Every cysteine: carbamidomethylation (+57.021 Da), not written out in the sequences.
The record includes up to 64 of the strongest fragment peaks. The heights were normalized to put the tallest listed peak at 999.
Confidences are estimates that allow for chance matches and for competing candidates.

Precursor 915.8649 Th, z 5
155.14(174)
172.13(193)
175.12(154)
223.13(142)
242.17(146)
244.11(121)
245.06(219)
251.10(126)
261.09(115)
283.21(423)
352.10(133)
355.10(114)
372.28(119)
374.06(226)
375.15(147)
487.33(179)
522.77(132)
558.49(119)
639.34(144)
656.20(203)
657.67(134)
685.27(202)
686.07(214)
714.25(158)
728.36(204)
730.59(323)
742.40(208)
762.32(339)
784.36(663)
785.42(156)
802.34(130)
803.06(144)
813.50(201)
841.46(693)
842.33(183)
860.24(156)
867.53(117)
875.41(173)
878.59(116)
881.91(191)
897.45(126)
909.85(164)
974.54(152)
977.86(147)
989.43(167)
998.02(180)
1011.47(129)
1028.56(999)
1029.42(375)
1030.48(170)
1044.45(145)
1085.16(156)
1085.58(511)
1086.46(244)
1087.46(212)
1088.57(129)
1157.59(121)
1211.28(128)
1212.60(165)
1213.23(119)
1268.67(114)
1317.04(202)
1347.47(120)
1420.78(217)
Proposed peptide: unknown

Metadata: The digest was prepared with trypsin. Fragmentation used: HCD. Low-resolution MS/MS; allow 0.5 m/z on fragment masses.